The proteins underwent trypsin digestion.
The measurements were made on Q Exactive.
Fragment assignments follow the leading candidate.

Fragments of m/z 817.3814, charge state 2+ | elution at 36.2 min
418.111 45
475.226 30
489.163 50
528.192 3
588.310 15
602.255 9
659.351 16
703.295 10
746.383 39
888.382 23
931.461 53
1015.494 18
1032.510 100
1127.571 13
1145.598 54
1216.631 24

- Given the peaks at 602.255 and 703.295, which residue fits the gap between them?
  Between the peaks lies a gap of 101.040, matching threonine (T), for which the residue mass is 101.048.

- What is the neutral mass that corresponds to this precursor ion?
  Subtract 1.00728 from the m/z and multiply the result by 2: 1632.748 Da.

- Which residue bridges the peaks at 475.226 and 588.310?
  It works out to 113.084, which fits leucine or isoleucine (L/I) (residue mass 113.084).

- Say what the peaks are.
  * 475.226 = y4
* 588.310 = y5 +I
* 659.351 = y6 +A
* 746.383 = y7 +S
* 931.461 = y9 +NA
* 1032.510 = y10 +T
* 1145.598 = y11 +L
* 1216.631 = y12 +A
* 489.163 = b4
* 602.255 = b5 +L
* 703.295 = b6 +T
* 888.382 = b8 +NA
* 1015.494 = y10-NH3
* 1127.571 = y11-H2O

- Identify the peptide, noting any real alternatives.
  [+42.0106]-MDEALTNASAIGDQR
ID confidence: very high
Also possible: none

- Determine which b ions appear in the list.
  b4, b5, b6 and b8.

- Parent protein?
  COP9 signalosome complex subunit 4 (CSN4, Q8L5U0), residues 1 to 15; number of other genes with the same peptide: 2.